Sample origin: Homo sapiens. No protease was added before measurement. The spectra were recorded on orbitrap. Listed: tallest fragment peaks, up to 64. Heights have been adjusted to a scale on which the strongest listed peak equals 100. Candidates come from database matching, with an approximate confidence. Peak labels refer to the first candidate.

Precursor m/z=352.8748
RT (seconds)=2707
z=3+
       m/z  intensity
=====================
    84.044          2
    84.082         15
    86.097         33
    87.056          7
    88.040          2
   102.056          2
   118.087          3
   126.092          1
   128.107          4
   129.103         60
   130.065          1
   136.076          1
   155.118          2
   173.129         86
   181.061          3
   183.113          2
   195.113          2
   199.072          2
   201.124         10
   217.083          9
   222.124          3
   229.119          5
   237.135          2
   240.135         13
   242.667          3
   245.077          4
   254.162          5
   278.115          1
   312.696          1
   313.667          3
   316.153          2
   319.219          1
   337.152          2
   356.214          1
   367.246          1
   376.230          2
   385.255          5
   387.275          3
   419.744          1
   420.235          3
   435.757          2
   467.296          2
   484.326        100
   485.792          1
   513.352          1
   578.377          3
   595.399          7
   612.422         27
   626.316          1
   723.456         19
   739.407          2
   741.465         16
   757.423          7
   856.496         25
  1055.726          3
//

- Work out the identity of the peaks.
  118.087: y1
387.275: y3
484.326: y4
242.667: y4 2+
612.422: y5
741.465: y6
856.496: y7
201.124: b2
316.153: b3
467.296: y4-NH3
595.399: y5-NH3
723.456: y6-H2O
419.744: y7-H2O 2+
420.235: y7-NH3 2+
183.113: b2-H2O
173.129: a2
217.083: internal DE-CO
229.119: internal LD
245.077: internal DE
254.162: internal PR
367.246: internal PRI
84.044: E-H2O immonium
84.082: K-NH3 immonium
86.097: L/I immonium
88.040: D immonium
102.056: E immonium

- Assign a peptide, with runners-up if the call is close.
  SLDEKPRIV
Certainty: 0.99

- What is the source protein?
  Heat shock protein 105 kDa (HSPH1, Q92598), residues 190 to 198.